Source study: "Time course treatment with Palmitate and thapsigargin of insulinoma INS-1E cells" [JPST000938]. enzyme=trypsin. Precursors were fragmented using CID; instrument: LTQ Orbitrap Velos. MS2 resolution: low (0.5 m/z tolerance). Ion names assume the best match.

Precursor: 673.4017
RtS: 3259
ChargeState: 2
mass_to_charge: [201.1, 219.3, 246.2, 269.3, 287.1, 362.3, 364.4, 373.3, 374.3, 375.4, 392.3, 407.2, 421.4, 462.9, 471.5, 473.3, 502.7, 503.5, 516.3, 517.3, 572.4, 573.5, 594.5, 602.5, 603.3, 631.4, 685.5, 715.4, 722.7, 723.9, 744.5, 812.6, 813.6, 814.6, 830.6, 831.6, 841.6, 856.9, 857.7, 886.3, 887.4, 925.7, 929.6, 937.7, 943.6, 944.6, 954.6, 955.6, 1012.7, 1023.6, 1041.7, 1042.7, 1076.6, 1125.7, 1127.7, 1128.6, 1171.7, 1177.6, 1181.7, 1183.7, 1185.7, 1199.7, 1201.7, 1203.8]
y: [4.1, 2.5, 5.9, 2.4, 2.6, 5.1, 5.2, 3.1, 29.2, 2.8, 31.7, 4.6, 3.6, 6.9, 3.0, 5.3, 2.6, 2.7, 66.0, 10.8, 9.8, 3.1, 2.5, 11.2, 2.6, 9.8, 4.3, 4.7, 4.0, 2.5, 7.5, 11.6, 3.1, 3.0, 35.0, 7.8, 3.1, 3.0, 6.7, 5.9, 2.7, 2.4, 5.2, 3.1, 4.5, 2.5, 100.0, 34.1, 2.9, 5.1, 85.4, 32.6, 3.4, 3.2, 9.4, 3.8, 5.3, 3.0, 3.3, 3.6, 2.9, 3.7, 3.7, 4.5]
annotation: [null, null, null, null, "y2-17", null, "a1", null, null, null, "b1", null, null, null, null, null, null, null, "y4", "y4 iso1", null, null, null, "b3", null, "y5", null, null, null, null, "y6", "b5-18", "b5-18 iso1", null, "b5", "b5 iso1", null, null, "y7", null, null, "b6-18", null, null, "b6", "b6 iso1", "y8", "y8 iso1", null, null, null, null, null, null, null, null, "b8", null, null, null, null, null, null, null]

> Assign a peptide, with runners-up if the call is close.
  [iTRAQ8plex]-SPLLDIVER [confident, 99%]